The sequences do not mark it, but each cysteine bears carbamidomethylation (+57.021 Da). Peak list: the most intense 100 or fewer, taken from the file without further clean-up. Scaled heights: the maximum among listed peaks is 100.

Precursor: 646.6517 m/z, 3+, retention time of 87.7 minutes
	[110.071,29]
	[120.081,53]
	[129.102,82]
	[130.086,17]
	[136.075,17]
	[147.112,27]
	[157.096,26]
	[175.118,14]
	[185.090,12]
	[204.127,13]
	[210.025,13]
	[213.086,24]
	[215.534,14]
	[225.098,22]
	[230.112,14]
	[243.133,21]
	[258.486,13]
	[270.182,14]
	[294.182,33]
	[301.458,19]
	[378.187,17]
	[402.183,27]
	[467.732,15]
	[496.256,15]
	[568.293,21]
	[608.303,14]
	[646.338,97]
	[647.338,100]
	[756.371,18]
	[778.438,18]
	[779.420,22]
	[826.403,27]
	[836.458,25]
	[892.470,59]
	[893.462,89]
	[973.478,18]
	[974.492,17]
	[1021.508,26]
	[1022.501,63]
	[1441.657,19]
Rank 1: VPDGKPENQFAFNAEFK (confidence 90%)
PTMs: none
Chemical formula: C89H128N22O27
Theoretical neutral mass: 1936.9319 Da
Share of listed intensity explained: 26%
Bond coverage: 7 of 16
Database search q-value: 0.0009
Stretches of unproven order: V1-K5, P6-Q9, N13-E15
Interpreted peaks:
mz,ion
120.08,imm F
129.10,y1-H2O
130.09,y1-NH3
147.11,y1
294.18,y2
378.19,y6^2
608.30,y5
826.40,y7
973.48,y8
1441.66,y12

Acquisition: The biological source of the sample is Sus scrofa domesticus. Digest: trypsin. MS/MS on Q Exactive HF, fragmentation by HCD.